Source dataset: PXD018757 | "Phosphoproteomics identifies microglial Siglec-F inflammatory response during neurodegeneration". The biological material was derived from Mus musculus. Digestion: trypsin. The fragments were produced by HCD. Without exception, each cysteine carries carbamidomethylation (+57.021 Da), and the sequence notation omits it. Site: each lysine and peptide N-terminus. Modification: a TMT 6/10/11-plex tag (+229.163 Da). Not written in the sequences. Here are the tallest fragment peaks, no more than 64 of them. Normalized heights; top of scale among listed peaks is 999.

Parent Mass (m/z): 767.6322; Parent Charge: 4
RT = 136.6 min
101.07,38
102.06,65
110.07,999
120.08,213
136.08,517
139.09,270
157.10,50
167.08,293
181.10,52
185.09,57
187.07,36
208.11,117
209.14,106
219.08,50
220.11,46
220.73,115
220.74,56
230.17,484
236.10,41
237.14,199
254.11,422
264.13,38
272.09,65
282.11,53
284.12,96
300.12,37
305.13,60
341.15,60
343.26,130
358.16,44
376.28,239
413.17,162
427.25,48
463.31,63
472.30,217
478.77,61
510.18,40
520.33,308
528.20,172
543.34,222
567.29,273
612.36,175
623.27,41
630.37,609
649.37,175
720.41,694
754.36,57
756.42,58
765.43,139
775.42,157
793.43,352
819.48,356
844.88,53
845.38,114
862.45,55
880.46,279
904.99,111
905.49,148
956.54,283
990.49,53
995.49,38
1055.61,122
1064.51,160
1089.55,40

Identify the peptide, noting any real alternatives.
1. LEASYSDS(+79.97)PPGEEDLLVHVAEGSK (confidence 99%)

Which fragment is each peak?
376.28 = y(1), 463.31 = y(2), 520.33 = y(3), 649.37 = y(4), 720.41 = y(5), 819.48 = y(6), 956.54 = y(7), 478.77 = y(7) 2+, 1055.61 = y(8), 904.99 = y(15) 2+, 343.26 = b(1), 472.30 = b(2), 543.34 = b(3), 630.37 = b(4), 793.43 = b(5), 880.46 = b(6), 995.49 = b(7), 612.36 = b(4)-H2O, 775.42 = b(5)-H2O, 862.45 = b(6)-H2O, 1064.51 = b(8)-H3PO4, 765.43 = a(5), 187.07 = internal GE, 209.14 = internal VH-CO, 237.14 = internal VH, 284.12 = internal PGE, 358.16 = internal EDL, 413.17 = internal PGEE, 528.20 = internal PGEED, 102.06 = imm(E), 110.07 = imm(H), 136.08 = imm(Y), 230.17 = cleaved tag, 905.49 = y(15) 2+ iso1